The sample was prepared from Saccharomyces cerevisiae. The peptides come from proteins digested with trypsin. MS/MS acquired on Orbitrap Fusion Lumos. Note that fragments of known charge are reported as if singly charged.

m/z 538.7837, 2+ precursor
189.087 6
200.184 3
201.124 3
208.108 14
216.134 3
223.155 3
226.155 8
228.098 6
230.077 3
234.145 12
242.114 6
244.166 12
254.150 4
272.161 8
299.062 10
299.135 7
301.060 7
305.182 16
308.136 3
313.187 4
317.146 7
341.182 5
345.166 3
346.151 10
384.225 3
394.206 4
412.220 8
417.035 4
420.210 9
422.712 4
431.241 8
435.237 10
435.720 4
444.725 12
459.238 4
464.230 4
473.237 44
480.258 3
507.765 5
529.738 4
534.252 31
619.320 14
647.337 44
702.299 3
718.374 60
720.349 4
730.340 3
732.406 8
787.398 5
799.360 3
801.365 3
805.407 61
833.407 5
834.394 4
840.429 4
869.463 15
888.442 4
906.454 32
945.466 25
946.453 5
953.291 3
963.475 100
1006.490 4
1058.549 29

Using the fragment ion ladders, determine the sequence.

The precursor's neutral mass is 1075.553 Da, given m/z 538.7837 and charge 2+.

In the y series, reading runs from the C-terminus and begins at water plus a proton (19.018):
y2 234.145: +215.127 = tentatively K + S, order unknown
y3 305.182: +71.037 = A
y4 420.210: +115.028 = D
y5 534.252: +114.042 = N
y6 647.337: +113.085 = L/I
y7 718.374: +71.037 = A
y8 805.407: +87.033 = S
y9 906.454: +101.047 = T
y10 963.475: +57.021 = G
Last y ion to MH+: 113.09 = L/I

Sequence with mass gaps: LGTSALNDA[gap 215.127]. Leu and Ile weigh the same, so both are written L.

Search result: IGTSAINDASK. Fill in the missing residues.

Gap 215.127 -> SK (215.127)
Peptide mass: 1075.551 Da (calculated).

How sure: secure, 99%
Interpreted peaks: 189.087 [internal-TS]; 216.134 [y2-H2O]; 230.077 [internal-ND]; 234.145 [y2]; 244.166 [a3]; 254.150 [b3-H2O]; 272.161 [b3]; 305.182 [y3]; 317.146 [internal-GTSA]; 341.182 [b4-H2O]; 412.220 [b5-H2O]; 420.210 [y4]; 444.725 [y9-H2O++]; 473.237 [y10-H2O++]; 534.252 [y5]; 647.337 [y6]; 718.374 [y7]; 787.398 [y8-H2O]; 805.407 [y8]; 888.442 [y9-H2O]; 906.454 [y9]; 945.466 [y10-H2O]; 946.453 [y10-NH3]; 963.475 [y10]